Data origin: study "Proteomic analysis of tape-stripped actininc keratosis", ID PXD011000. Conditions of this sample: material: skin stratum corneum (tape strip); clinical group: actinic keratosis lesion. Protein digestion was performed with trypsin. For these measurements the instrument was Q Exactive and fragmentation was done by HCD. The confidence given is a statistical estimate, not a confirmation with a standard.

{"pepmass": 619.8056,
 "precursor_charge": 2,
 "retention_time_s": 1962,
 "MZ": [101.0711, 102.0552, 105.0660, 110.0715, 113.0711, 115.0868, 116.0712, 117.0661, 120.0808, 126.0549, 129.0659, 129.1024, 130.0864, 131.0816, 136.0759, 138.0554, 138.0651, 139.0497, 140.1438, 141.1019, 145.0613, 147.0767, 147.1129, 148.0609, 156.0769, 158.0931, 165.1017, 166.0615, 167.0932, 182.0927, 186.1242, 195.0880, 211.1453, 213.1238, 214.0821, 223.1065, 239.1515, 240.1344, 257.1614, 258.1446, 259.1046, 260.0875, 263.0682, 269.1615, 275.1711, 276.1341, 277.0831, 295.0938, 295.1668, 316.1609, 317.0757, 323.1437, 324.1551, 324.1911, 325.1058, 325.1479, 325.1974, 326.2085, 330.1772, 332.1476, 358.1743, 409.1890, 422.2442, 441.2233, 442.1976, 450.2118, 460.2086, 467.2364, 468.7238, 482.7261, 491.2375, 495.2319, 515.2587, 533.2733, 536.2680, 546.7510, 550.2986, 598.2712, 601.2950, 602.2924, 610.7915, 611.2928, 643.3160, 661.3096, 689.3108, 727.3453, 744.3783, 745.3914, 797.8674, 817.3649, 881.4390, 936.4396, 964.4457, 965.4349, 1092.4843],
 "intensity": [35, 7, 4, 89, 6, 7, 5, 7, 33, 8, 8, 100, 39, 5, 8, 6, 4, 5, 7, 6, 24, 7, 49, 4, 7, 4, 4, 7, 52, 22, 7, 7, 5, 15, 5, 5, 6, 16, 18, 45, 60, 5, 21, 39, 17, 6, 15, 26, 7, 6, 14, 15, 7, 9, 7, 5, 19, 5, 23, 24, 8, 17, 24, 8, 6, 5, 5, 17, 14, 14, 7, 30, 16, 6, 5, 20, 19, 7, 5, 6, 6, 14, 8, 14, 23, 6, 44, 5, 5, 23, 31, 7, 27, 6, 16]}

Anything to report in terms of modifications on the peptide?
Yes (carbamidomethylation on H6).

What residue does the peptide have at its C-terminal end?
The residue is lysine (K).

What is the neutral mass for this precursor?
M = (m/z − 1.00728) × 2 = 1237.597 Da.

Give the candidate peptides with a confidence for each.
SGNVHH[+57.0215]QFQK - 90%

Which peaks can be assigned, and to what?
imm. Q	101.07
imm. H	110.07
a2+	117.07
imm. F	120.08
y1-H2O+	129.10
y1-NH3+	130.09
b2+	145.06
y1+	147.11
y2-H2O+	257.16
y2-NH3+	258.14
b3+	259.10
y2+	275.17
internal QF	276.13
internal H[+57.0215]Q	323.14
a4+	330.18
internal HH[+57.0215]	332.15
b4+	358.17
b7++	409.19
y3+	422.24
y6++	441.22
internal HH[+57.0215]Q	460.21
a5+	467.24
b8++	482.73
b5+	495.23
y4-NH3+	533.27
b9++	546.75
y4+	550.30
internal H[+57.0215]QFQ	598.27
precursor-H2O++	610.79
precursor-NH3++	611.29
b6+	689.31
y5-NH3+	727.35
y5+	744.38
b7+	817.36
y6+	881.44
a8+	936.44
b8+	964.45
b9+	1092.48

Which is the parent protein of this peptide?
Serpin B3 (SERPINB3, P29508), residues 78 to 87; number of other genes with the same peptide: 1.

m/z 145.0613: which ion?
It is b2+ at m/z 145.0613: the first 2 residues (SG), charge 1+.